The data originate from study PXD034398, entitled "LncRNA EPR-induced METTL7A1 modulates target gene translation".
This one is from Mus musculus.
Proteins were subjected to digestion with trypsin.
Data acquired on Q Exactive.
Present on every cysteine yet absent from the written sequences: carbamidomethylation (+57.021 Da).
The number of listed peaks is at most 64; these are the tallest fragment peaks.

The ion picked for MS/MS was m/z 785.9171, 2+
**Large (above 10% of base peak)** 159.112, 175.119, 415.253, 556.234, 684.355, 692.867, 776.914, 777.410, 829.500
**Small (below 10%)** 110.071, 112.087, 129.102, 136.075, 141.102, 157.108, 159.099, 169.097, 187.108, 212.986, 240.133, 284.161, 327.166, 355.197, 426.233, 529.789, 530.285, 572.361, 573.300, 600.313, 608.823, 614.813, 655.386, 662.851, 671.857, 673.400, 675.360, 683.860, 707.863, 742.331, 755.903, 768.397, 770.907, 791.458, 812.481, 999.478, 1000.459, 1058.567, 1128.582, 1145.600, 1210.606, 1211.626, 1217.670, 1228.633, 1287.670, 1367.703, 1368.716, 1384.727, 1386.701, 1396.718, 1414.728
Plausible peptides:
- SVPAASGGDKEAVARR (very strong)
Mods: none; Monoisotopic mass: 1569.8223 Da; Error: -1.7 ppm; Explained intensity: 81%; Backbone bonds with an ion: 8 of 15; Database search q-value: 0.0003; Source protein: Neurabin-2 (Ppp1r9b, Q6R891); Protein's organism: Mus musculus; Neutral mass: 1569.820 Da
Identified fragments: 692.867: y14^2+ | 684.355: y14-17^2+ | 777.410: parent-17^2+ | 175.119: y1 | 829.500: y7 | 776.914: parent-18^2+ | 159.112: a2 | 1396.718: b15 | 683.860: y14-18^2+ | 169.097: b2-18 | 240.133: int(PAA) | 187.108: b2 | 572.361: y5 | 327.166: int(PAAS) | 1384.727: y14 | 112.087: imm. R-17 | 999.478: b11 | 573.300: y11^2+ | 608.823: y12^2+ | 1145.600: y11 | 157.108: y1-18 | 355.197: b4 | 1058.567: y10 | 742.331: b9 | 1287.670: y13 | 1128.582: y11-17 | 284.161: b3 | 1368.716: a15 | 600.313: y12-17^2+ | 1367.703: y14-17 | 530.285: y10^2+ M+1 | 812.481: y7-17 | 426.233: b5 | 529.789: y10^2+